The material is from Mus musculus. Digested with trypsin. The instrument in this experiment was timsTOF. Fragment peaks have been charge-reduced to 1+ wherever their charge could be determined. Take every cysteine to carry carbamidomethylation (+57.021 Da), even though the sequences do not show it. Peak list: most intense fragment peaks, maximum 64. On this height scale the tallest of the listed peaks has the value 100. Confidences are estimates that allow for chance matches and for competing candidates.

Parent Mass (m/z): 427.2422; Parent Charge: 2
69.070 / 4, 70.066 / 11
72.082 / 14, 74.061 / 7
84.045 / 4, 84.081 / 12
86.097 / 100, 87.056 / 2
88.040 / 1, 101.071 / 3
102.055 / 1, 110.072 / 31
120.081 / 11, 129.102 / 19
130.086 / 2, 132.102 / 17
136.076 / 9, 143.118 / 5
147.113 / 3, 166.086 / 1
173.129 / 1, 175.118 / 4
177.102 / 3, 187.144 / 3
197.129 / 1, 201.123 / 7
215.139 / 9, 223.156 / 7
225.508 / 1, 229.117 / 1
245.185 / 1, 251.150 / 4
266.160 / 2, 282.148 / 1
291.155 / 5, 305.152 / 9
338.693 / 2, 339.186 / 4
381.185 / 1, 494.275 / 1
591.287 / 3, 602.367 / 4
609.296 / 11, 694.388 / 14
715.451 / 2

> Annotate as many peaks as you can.
84.081 -> imm. K-NH3; 86.097 -> imm. L/I; 88.040 -> imm. D; 110.072 -> imm. H; 132.102 -> y1; 201.123 -> DI-CO internal; 229.117 -> DI internal; 245.185 -> y2; 266.160 -> b2; 305.152 -> b5²⁺; 381.185 -> b3; 494.275 -> b4; 591.287 -> b5-H2O; 609.296 -> b5

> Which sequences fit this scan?
HKDIDIL (95%)

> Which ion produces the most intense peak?
For m/z 86.097, the assignment is imm. L/I: the immonium ion of leucine or isoleucine.